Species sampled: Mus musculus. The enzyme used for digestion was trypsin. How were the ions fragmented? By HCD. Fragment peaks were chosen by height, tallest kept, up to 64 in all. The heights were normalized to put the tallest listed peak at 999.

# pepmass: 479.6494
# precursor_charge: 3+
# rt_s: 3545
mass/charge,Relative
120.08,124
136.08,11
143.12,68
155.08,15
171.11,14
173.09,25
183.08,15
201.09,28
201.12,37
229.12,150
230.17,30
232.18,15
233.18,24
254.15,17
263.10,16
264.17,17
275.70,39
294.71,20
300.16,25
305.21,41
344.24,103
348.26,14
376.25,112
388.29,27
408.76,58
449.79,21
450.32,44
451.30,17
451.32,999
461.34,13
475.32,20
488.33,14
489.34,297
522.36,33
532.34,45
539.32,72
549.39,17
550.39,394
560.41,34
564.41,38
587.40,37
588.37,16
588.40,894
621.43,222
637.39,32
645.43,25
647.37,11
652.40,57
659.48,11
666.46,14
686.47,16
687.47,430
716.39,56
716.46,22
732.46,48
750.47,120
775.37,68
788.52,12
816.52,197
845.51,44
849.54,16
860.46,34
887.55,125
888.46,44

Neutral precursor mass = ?
1435.926 Da, calculated as (m/z − 1.00728) × 3.

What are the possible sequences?
[+304.2071]-ALVVEAVK[+304.2071]
Posterior probability: 99%

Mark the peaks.
451.32 [y1]; 550.39 [y2]; 275.70 [y2++]; 621.43 [y3]; 750.47 [y4]; 849.54 [y5]; 376.25 [b1]; 489.34 [b2]; 588.40 [b3]; 687.47 [b4]; 816.52 [b5]; 887.55 [b6]; 732.46 [y4-H2O]; 348.26 [a1]; 461.34 [a2]; 560.41 [a3]; 659.48 [a4]; 788.52 [a5]; 143.12 [internal AV-CO]; 171.11 [internal AV]; 173.09 [internal EA-CO]; 183.08 [internal EA-H2O]; 201.09 [internal EA]; 201.12 [internal VE-CO]; 229.12 [internal VE]; 300.16 [internal VEA]; 305.21 [whole tag]

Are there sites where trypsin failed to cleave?
There are none.

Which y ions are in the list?
y1, y2, y3, y4 and y5.

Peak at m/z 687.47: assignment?
Identity of m/z 687.47: b4 - the first 4 residues (ALVV), charge 1+.